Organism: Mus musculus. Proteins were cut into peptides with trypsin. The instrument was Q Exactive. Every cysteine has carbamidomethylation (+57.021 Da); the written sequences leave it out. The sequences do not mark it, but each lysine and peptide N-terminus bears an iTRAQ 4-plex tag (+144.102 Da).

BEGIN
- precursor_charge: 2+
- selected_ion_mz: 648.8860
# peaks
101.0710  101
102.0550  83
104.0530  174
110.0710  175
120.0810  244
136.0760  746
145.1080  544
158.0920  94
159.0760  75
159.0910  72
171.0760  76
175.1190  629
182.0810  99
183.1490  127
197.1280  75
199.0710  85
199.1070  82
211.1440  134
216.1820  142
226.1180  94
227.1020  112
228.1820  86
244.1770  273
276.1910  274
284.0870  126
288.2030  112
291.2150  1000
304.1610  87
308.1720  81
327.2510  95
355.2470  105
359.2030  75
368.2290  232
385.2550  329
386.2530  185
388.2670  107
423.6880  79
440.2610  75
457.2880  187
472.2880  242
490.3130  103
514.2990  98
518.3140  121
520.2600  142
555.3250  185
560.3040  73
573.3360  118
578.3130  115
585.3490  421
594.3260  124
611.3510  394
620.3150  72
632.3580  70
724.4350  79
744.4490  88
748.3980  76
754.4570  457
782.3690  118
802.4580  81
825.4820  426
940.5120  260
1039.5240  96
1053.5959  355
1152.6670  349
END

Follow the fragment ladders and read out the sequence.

Precursor m/z 648.8860 at 2+ works out to 1295.757 Da neutral mass.

y-ion series, C-terminus onward, starting at 19.018 (water plus a proton):
y1 175.1190: +156.1012 = R
y2 288.2030: +113.0840 = L/I
y3 385.2550: +97.0520 = P
y4 514.2990: +129.0440 = E
y5 611.3510: +97.0520 = P
y6 724.4350: +113.0840 = L/I
y7 825.4820: +101.0470 = T
y8 940.5120: +115.0300 = D
y9 1053.5959: +113.0839 = L/I
Final y -> MH+: 243.17 = V with the terminal +144.10

b ladder as read from the N-terminus, with a proton (1.007) as the base:
b1 244.1770: +243.1697 = V with the terminal +144.10
b3 472.2880: +228.1110 = possibly D + L/I, or E + V, or M + P
b4 573.3360: +101.0480 = T

Record: peptide VIDTIPEPLR, matched; mass 1295.757 Da, calculated. Note that the steps do not separate L from I.

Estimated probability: 99%
Explained peaks:
- 175.1190: y1
- 288.2030: y2
- 385.2550: y3
- 514.2990: y4
- 611.3510: y5
- 724.4350: y6
- 825.4820: y7
- 940.5120: y8
- 1053.5959: y9
- 244.1770: b1
- 472.2880: b3
- 573.3360: b4
- 158.0920: y1-17
- 368.2290: y3-17
- 594.3260: y5-17
- 555.3250: b4-18
- 216.1820: a1
- 102.0550: imm(E)
- 145.1080: tag ion